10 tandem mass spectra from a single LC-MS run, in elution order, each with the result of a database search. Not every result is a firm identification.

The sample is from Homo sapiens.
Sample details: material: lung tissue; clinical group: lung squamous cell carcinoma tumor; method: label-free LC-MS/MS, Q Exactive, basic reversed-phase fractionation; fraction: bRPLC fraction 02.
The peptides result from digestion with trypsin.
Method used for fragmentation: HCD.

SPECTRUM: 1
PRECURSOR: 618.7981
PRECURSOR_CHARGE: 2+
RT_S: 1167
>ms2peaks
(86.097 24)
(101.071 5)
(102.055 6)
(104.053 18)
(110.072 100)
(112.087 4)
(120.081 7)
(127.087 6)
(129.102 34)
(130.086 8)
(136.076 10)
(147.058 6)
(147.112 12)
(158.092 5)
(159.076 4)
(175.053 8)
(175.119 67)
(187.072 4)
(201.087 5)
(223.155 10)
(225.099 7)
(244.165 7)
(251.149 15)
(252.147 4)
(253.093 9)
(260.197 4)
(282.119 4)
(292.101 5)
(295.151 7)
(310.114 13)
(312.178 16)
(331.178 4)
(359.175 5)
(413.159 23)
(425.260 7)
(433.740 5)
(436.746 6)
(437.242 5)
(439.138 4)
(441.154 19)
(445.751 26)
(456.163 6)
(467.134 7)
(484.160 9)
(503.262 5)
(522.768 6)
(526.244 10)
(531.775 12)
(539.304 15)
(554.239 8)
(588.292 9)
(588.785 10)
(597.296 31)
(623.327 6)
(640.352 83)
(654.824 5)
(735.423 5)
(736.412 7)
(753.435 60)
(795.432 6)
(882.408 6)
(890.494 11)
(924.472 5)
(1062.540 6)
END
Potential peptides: {"[Carbamyl]-MGDHLTNLHR": "99%"}
Theoretical neutral mass: 1235.5829 Da
Observed mass: 1235.582 Da
Peak annotations: [(86.097, "Imm-L/I"), (104.053, "Imm-M"), (110.072, "Imm-H"), (112.087, "Imm-R-NH3"), (147.058, "a1"), (158.092, "y1-NH3"), (175.053, "b1"), (175.119, "y1"), (223.155, "HL-CO internal"), (225.099, "DH-CO internal"), (251.149, "HL internal"), (253.093, "DH internal"), (295.151, "y2-NH3"), (310.114, "GDH internal"), (312.178, "y2"), (425.260, "y3"), (436.746, "y7-H2O 2+"), (437.242, "y7-NH3 2+"), (445.751, "y7 2+"), (456.163, "a4"), (484.160, "b4"), (503.262, "y8 2+"), (522.768, "y9-H2O 2+"), (531.775, "y9 2+"), (539.304, "y4"), (623.327, "y5-NH3"), (640.352, "y5"), (735.423, "y6-H2O"), (736.412, "y6-NH3"), (753.435, "y6"), (890.494, "y7"), (1062.540, "y9")]

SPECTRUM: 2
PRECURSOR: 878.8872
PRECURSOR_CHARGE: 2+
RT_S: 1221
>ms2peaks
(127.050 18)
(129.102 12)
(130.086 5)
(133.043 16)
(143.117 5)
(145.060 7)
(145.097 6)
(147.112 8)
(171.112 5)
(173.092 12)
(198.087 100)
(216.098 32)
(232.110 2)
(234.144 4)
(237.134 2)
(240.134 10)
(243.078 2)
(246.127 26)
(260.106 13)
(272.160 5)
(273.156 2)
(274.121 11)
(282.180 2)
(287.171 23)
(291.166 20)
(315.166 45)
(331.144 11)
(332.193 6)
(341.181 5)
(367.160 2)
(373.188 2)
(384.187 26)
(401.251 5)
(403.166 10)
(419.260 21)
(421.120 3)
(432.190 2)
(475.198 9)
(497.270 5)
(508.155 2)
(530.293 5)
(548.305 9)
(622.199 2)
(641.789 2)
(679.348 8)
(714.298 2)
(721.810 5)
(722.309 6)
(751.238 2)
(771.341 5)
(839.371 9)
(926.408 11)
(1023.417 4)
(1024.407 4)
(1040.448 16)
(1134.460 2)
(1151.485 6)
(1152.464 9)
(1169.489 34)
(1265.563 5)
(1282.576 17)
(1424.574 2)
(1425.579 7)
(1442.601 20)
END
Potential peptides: {"[Carbamyl]-TAVC[Carbamidomethyl]IENSC[Carbamidomethyl]MEKGSK": "99%"}
Theoretical neutral mass: 1755.7590 Da
Observed mass: 1755.760 Da
Peak annotations: [(129.102, "y1-H2O"), (130.086, "y1-NH3"), (133.043, "Imm-C(cam)"), (143.117, "AV-CO internal"), (145.060, "b1"), (147.112, "y1"), (171.112, "AV internal"), (198.087, "b2-H2O"), (216.098, "b2"), (232.110, "VC[Carbamidomethyl]-CO internal"), (234.144, "y2"), (246.127, "C[Carbamidomethyl]I-CO internal"), (260.106, "VC[Carbamidomethyl] internal"), (273.156, "y3-H2O"), (274.121, "C[Carbamidomethyl]I internal"), (287.171, "a3"), (291.166, "y3"), (315.166, "b3"), (331.144, "AVC[Carbamidomethyl] internal"), (373.188, "VC[Carbamidomethyl]I internal"), (401.251, "y4-H2O"), (403.166, "C[Carbamidomethyl]IE internal"), (419.260, "y4"), (421.120, "C[Carbamidomethyl]ME internal"), (475.198, "b4"), (508.155, "SC[Carbamidomethyl]ME internal"), (530.293, "y5-H2O"), (548.305, "y5"), (641.789, "y11 2+"), (679.348, "y6"), (721.810, "y12 2+"), (722.309, "y12 2+ isotope"), (771.341, "y13 2+"), (839.371, "y7"), (926.408, "y8"), (1023.417, "y9-NH3"), (1040.448, "y9"), (1151.485, "y10-H2O"), (1152.464, "y10-NH3"), (1169.489, "y10"), (1282.576, "y11"), (1425.579, "y12-NH3"), (1442.601, "y12")]

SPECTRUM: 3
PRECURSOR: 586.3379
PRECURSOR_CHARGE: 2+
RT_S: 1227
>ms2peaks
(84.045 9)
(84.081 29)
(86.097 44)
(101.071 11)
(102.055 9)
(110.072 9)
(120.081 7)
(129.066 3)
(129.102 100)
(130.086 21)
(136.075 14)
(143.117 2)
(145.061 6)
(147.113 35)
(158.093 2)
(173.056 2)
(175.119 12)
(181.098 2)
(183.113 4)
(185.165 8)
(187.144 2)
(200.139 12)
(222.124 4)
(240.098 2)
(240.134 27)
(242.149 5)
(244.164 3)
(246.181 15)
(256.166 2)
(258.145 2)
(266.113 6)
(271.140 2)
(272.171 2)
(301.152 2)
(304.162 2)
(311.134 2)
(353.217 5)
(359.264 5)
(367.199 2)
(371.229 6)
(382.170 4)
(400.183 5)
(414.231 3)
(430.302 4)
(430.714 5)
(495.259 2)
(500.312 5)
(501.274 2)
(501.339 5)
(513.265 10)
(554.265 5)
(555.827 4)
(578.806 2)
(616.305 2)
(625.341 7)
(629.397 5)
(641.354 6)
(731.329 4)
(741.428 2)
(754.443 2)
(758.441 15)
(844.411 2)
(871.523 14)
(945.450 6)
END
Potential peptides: {"[Carbamyl]-EKLEQAAIVK": "99%"}
Theoretical neutral mass: 1170.6608 Da
Observed mass: 1170.661 Da
Peak annotations: [(84.045, "Imm-E-H2O"), (84.081, "Imm-K-NH3"), (86.097, "Imm-L/I"), (101.071, "Imm-Q"), (102.055, "Imm-E"), (129.102, "y1-H2O"), (130.086, "y1-NH3"), (145.061, "a1"), (147.113, "y1"), (173.056, "b1"), (246.181, "y2"), (256.166, "AAI internal"), (271.140, "QAA internal"), (301.152, "b2"), (353.217, "KLE-H2O internal"), (359.264, "y3"), (371.229, "KLE internal"), (400.183, "EQAA internal"), (414.231, "b3"), (430.302, "y4"), (500.312, "y9 2+"), (501.339, "y5"), (629.397, "y6"), (758.441, "y7"), (871.523, "y8")]

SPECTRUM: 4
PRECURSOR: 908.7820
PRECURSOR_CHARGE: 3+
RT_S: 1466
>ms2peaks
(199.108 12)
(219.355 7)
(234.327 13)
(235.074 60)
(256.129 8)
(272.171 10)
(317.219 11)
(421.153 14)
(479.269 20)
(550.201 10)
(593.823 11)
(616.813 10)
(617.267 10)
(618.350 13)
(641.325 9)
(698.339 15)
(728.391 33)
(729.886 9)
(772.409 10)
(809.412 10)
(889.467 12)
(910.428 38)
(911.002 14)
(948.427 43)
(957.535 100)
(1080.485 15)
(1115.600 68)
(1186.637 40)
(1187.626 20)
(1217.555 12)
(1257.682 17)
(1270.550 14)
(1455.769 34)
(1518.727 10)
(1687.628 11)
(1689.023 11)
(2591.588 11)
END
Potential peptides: {"SM[Oxidation]WEKGNVFSSPTAAGTPNKETAGLK": "90%"}
Theoretical neutral mass: 2723.3225 Da
Observed mass: 2723.324 Da
Peak annotations: [(199.108, "PT internal"), (235.074, "b2"), (256.129, "GTP internal"), (317.219, "y3"), (421.153, "b3"), (479.269, "y9 2+"), (550.201, "b4"), (593.823, "y12 2+"), (618.350, "y6"), (641.325, "PNKETA internal"), (728.391, "y15 2+"), (948.427, "b8"), (957.535, "y9"), (1115.600, "y11"), (1186.637, "y12"), (1257.682, "y13"), (1455.769, "y15")]

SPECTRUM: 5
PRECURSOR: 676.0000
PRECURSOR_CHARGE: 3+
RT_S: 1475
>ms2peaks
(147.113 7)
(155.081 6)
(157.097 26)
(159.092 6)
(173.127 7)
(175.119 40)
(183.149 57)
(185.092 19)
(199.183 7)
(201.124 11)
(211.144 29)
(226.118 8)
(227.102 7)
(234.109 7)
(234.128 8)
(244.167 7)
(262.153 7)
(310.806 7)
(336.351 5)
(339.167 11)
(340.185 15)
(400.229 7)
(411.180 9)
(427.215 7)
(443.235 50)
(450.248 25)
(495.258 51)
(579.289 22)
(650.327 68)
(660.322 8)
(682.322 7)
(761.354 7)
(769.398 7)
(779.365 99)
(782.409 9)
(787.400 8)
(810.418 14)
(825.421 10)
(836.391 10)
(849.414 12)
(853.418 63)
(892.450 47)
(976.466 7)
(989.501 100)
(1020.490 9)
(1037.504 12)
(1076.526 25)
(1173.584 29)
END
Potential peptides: {"[Carbamyl]-KRDPPSEPSPLEAEFQR": "90%"}
Theoretical neutral mass: 2024.9916 Da
Observed mass: 2024.978 Da
Peak annotations: [(157.097, "PS-CO internal"), (175.119, "y1"), (183.149, "PL-CO internal"), (185.092, "PS internal"), (211.144, "PL internal"), (227.102, "EP internal"), (340.185, "PLE internal"), (427.215, "b7 2+"), (443.235, "b3"), (450.248, "y3"), (495.258, "y8 2+"), (579.289, "y4"), (650.327, "y5"), (761.354, "y6-H2O"), (779.365, "y6"), (825.421, "a7"), (836.391, "b7-NH3"), (853.418, "b7"), (892.450, "y7"), (989.501, "y8"), (1020.490, "b9-NH3"), (1037.504, "b9"), (1076.526, "y9"), (1173.584, "y10")]

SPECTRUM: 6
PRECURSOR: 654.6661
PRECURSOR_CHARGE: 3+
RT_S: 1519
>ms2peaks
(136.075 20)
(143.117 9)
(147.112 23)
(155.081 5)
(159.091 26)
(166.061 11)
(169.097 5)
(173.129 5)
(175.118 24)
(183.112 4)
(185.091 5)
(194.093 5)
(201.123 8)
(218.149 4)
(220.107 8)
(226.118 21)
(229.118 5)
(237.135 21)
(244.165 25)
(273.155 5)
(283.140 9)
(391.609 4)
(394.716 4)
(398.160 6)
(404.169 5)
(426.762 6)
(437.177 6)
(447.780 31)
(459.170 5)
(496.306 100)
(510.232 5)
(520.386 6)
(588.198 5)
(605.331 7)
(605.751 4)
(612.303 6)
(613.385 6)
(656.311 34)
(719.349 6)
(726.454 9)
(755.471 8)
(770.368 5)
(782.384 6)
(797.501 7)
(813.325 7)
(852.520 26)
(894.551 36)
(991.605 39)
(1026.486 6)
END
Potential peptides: {"TGPQN[Deamidated]GWNDPPALNRVPK": "75%", "TGPQNGWN[Deamidated]DPPALNRVPK": "10%"}
Positional isomers that this scan does not fully resolve.
Observed mass: 1960.976 Da
Peak annotations under the best match: [(147.112, "y1"), (155.081, "GP internal"), (159.091, "Imm-W"), (169.097, "PA internal"), (226.118, "PQ internal"), (244.165, "y2"), (283.140, "GPQ internal"), (447.780, "y8 2+"), (496.306, "y9 2+"), (613.385, "y5"), (726.454, "y6"), (797.501, "y7"), (894.551, "y8"), (991.605, "y9")]

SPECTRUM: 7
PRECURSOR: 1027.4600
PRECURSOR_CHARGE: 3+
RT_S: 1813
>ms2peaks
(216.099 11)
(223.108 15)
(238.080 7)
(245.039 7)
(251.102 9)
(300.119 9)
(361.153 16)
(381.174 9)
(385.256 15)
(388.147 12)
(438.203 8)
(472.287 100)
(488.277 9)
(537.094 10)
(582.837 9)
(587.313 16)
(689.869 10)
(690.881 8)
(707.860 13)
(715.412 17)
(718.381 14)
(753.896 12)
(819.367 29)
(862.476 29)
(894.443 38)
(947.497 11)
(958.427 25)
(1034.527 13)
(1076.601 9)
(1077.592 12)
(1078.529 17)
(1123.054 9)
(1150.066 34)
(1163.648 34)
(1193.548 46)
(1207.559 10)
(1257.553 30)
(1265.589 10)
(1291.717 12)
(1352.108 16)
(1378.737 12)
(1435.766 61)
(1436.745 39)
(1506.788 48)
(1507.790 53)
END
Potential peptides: {"YSQGDDDGSSSSGGSSVAGSQSTLFKDSPLR picked at isotope +1": "85%"}
Theoretical neutral mass: 3078.3650 Da
Observed mass: 3079.358 Da (M+1 peak)
Peak annotations: [(216.099, "SQ internal"), (223.108, "a2"), (251.102, "b2"), (300.119, "DSP internal"), (361.153, "b3-H2O"), (385.256, "y3"), (388.147, "SQGD internal"), (472.287, "y4"), (488.277, "y8 2+"), (587.313, "y5"), (689.869, "y12 2+"), (715.412, "y6"), (718.381, "y13 2+"), (753.896, "y14 2+"), (862.476, "y7"), (947.497, "y19 2+"), (1034.527, "y21 2+"), (1076.601, "y9"), (1150.066, "y24 2+"), (1163.648, "y10"), (1207.559, "y25 2+"), (1291.717, "y11"), (1378.737, "y12"), (1435.766, "y13"), (1506.788, "y14"), (1507.790, "y14 isotope")]

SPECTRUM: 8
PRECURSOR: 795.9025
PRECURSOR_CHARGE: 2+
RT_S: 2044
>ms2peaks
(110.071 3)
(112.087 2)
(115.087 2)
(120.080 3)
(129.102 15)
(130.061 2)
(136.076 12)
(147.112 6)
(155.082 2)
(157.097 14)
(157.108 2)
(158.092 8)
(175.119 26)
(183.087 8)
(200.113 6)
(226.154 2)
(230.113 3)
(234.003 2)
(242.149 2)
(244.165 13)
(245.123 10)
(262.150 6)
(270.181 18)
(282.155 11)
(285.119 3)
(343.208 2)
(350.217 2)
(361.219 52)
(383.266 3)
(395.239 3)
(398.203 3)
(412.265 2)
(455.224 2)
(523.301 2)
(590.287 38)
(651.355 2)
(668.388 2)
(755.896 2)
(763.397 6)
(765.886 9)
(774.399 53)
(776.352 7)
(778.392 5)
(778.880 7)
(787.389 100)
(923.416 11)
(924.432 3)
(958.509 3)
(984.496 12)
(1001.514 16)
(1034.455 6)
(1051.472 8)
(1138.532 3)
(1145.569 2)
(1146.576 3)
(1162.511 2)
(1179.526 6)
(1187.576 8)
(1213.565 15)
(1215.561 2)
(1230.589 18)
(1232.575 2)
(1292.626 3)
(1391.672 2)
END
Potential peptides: {"[Carbamyl]-RVLQQFADNDVSR": "99%"}
Theoretical neutral mass: 1589.7910 Da
Observed mass: 1589.790 Da
Peak annotations: [(112.087, "Imm-R-NH3"), (120.080, "Imm-F"), (157.108, "y1-H2O"), (158.092, "y1-NH3"), (175.119, "y1"), (200.113, "b1"), (242.149, "LQ internal"), (245.123, "y2-NH3"), (262.150, "y2"), (282.155, "b2-NH3"), (343.208, "y3-H2O"), (361.219, "y3"), (395.239, "b3-NH3"), (412.265, "b3"), (523.301, "b4-NH3"), (590.287, "y5"), (651.355, "b5-NH3"), (668.388, "b5"), (776.352, "y7"), (787.389, "p-NH3 2+"), (923.416, "y8"), (984.496, "b8-NH3"), (1001.514, "b8"), (1034.455, "y9-NH3"), (1051.472, "y9"), (1162.511, "y10-NH3"), (1179.526, "y10"), (1213.565, "b10-NH3"), (1230.589, "b10"), (1292.626, "y11"), (1391.672, "y12")]

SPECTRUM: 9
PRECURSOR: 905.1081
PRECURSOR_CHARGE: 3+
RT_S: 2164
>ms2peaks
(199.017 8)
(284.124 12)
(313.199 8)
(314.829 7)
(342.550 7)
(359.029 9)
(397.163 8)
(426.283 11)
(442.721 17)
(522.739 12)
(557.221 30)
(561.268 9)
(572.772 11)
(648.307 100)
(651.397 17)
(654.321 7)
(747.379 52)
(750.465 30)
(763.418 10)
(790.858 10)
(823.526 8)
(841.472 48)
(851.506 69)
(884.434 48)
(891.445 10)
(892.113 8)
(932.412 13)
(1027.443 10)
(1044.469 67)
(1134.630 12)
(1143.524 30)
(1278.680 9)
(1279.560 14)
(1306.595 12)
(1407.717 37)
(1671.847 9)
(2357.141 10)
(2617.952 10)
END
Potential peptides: {"[Carbamyl]-LRIPQVTPADSGEYVC[Carbamidomethyl]HVSNGAGSR": "99%"}
Theoretical neutral mass: 2712.3038 Da
Observed mass: 2712.302 Da
Peak annotations: [(284.124, "PAD internal"), (313.199, "b2"), (397.163, "VC[Carbamidomethyl]H internal"), (426.283, "b3"), (442.721, "y9 2+"), (522.739, "y10 2+"), (557.221, "PADSGE internal"), (561.268, "y6"), (648.307, "y7"), (651.397, "b5"), (747.379, "y8"), (750.465, "b6"), (851.506, "b7"), (884.434, "y9"), (1027.443, "y10-NH3"), (1044.469, "y10"), (1134.630, "b10"), (1143.524, "y11"), (1278.680, "b12"), (1306.595, "y12"), (1407.717, "b13")]

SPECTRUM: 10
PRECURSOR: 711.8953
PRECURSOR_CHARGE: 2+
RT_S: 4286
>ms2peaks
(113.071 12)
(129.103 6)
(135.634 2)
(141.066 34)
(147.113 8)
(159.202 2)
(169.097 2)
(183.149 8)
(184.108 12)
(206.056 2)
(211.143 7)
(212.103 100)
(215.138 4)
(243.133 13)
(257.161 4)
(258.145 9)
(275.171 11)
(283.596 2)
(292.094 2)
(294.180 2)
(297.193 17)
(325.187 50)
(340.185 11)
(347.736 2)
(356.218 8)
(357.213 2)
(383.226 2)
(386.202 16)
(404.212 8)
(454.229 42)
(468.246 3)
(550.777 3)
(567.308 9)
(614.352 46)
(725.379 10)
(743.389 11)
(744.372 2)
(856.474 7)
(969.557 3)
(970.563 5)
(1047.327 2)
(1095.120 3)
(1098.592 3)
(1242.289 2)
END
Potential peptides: {"[Carbamyl]-PALELLEPIEQK": "99%"}
Theoretical neutral mass: 1421.7766 Da
Observed mass: 1421.776 Da
Peak annotations: [(113.071, "a1"), (129.103, "y1-H2O"), (141.066, "b1"), (147.113, "y1"), (183.149, "PI-CO internal"), (184.108, "a2"), (211.143, "PI internal"), (212.103, "b2"), (215.138, "LE-CO internal"), (243.133, "LE internal"), (257.161, "y2-H2O"), (258.145, "y2-NH3"), (275.171, "y2"), (297.193, "a3"), (325.187, "b3"), (340.185, "LEP internal"), (356.218, "LEL internal"), (386.202, "y3-H2O"), (404.212, "y3"), (454.229, "b4"), (468.246, "PIEQ internal"), (567.308, "b5"), (614.352, "y5"), (725.379, "y6-H2O"), (743.389, "y6"), (856.474, "y7"), (969.557, "y8"), (1098.592, "y9")]